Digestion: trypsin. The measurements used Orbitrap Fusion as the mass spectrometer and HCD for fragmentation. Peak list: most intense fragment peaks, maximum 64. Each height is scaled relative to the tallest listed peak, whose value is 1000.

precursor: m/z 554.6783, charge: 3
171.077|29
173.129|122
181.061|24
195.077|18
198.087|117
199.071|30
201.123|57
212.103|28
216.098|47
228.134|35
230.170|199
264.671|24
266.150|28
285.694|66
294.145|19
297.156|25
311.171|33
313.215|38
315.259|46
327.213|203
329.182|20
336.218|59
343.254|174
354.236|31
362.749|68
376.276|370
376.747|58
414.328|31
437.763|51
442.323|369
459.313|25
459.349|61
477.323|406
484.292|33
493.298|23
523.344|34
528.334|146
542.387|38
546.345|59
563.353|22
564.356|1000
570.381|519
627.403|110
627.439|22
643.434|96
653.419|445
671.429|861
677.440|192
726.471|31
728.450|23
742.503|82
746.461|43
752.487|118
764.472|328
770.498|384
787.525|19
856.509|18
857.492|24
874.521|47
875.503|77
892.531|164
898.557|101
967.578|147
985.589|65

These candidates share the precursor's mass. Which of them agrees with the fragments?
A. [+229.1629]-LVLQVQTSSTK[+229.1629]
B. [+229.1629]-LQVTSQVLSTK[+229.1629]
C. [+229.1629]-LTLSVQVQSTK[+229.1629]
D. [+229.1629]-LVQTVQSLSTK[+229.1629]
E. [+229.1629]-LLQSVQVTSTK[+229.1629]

Best fit: D
The b and y ion matches total 5 for A, 8 for B, 4 for C, 13 for D and 9 for E.

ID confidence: 0.99
Fragment ions: y1 (376.276); y2 (477.323); y3 (564.356); y4 (677.440); y5 (764.472); y6 (892.531); b1 (343.254); b2 (442.323); b3 (570.381); b4 (671.429); b5 (770.498); b6 (898.557); b7 (985.589); y2-H2O (459.313); y3-H2O (546.345); y5-H2O (746.461); y6-H2O (874.521); y6-NH3 (875.503); y6-H2O^2+ (437.763); b4-H2O (653.419); b5-H2O (752.487); b7-H2O (967.578); a1 (315.259); a2 (414.328); a3 (542.387); a4 (643.434); a5 (742.503); TV-CO internal (173.129); QS-H2O internal (198.087); TV internal (201.123); QS internal (216.098); VQ internal (228.134); VQT-H2O internal (311.171); VQT internal (329.182); intact tag (230.170)